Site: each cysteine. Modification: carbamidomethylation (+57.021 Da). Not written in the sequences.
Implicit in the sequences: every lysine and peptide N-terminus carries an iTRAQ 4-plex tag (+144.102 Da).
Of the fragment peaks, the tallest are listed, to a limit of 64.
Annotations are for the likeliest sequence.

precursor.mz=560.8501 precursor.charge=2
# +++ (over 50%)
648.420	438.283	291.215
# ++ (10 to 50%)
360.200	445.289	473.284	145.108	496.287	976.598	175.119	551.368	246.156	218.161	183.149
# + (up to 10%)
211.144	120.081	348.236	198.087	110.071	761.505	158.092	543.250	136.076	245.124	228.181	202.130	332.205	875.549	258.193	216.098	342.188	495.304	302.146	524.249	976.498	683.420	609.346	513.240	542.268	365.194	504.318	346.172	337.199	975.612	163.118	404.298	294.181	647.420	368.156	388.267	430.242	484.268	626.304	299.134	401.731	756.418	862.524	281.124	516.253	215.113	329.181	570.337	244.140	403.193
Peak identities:
  120.081 Imm-F
  145.108 whole tag
  183.149 int(LP-28)
  211.144 int(LP)
  218.161 a1
  246.156 b1
  291.215 y1
  332.205 a2
  342.188 b2-18
  360.200 b2
  438.283 y2
  445.289 a3
  473.284 b3
  551.368 y3
  570.337 b4
  648.420 y4
  683.420 b5
  761.505 y5
  875.549 y6
Call: TNLPIFK (0.99)
PTMs: only the fixed ones
Elemental formula: C48[13C]6H89N11[15N]2O12
Precursor mass error: -3.5 ppm
Matched intensity: 67%
Bonds covered: 6 of 6
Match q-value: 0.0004
Measured neutral mass: 1119.686 Da

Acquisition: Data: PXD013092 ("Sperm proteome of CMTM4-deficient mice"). The origin of the sample is Mus musculus. The protease here was trypsin. Measurements were performed with Q Exactive as the instrument.